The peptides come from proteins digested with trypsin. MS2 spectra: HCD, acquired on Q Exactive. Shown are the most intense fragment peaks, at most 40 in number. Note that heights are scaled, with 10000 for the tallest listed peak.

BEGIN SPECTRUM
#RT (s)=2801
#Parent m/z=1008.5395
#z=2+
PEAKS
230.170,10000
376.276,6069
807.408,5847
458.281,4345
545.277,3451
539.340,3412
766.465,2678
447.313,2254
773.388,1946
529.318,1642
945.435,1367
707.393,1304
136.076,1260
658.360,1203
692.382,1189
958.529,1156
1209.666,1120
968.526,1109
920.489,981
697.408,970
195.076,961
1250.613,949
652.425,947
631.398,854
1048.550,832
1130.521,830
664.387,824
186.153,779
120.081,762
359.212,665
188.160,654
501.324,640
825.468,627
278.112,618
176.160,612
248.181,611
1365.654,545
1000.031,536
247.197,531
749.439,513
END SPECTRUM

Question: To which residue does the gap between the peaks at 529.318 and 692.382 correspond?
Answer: Gap 163.064: tyrosine (Y), residue mass 163.063.

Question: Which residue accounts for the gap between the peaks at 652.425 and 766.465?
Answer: The observed gap, 114.040, agrees with the residue mass of asparagine (N), 114.043.

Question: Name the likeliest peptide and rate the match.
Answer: (+229.16)-K(+100.02)AYDLQSDNLYK(+229.16) (fairly high, 90%)

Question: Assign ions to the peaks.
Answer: {"imm Y": 136.076, "whole tag": 230.170, "y1": 376.276, "b1": 458.281, "a2": 501.324, "b2": 529.318, "y2": 539.340, "y3": 652.425, "a3": 664.387, "b3": 692.382, "y4-17": 749.439, "y4": 766.465, "b4": 807.408, "b5": 920.489, "y6": 968.526, "p-17(2+)": 1000.031, "b6": 1048.550, "y8": 1209.666, "b8": 1250.613}

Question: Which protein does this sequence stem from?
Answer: Nebulin (Neb, A0A571BF58), residues 3612 to 3623.

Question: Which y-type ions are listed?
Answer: y1, y2, y3, y4, y6 and y8.